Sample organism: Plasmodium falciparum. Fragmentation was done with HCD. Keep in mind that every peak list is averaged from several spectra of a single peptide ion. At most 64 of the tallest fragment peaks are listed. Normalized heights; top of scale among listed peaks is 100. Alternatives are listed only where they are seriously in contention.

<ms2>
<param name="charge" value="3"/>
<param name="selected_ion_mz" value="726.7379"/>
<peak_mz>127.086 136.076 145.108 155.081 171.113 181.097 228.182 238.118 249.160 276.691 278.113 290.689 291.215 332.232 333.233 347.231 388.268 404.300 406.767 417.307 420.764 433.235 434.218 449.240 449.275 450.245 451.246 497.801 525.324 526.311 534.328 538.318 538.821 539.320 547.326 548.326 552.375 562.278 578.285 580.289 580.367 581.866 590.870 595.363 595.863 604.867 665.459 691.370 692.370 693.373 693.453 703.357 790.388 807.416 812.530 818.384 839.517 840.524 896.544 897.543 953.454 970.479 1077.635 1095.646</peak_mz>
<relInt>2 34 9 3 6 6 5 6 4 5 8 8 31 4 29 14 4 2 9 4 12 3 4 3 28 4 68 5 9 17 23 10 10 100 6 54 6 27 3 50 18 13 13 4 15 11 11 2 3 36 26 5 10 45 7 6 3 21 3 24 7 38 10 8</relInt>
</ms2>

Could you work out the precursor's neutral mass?
2177.192 Da, found by subtracting 1.00728 from the m/z and multiplying the difference by 3.

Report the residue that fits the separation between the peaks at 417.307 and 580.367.
The step is 163.060; tyrosine (Y) has residue mass 163.063 and matches it.

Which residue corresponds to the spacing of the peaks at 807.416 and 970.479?
The difference is 163.063, which corresponds to tyrosine (Y), residue mass 163.063.

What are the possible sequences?
(+144.10)-K(+144.10)YIFGPTIYNLEC(+57.02)K(+144.10) (99%)

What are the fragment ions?
127.086 → internal GP-CO
136.076 → imm Y
145.108 → cleaved tag
155.081 → internal GP
278.113 → internal YN
290.689 → b2++
291.215 → y1
347.231 → b3++
417.307 → b1
420.764 → b4++
433.235 → y2-H2O
434.218 → y2-NH3
449.275 → b5++
451.246 → y2
497.801 → b6++
539.320 → b7-H2O++
548.326 → b7++
552.375 → a2
562.278 → y3-H2O
580.289 → y3
580.367 → b2
595.863 → b8-H2O++
604.867 → b8++
665.459 → a3
693.373 → y4
693.453 → b3
790.388 → y5-NH3
807.416 → y5
812.530 → a4
840.524 → b4
897.543 → b5
953.454 → y6-NH3
970.479 → y6
1077.635 → b7-H2O
1095.646 → b7

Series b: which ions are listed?
b1, b2, b3, b4, b5, b6, b7 and b8.

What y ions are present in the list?
y1, y2, y3, y4, y5 and y6.

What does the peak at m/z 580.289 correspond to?
It is y3 at m/z 580.289: the last 3 residues (ECK), charge 1+.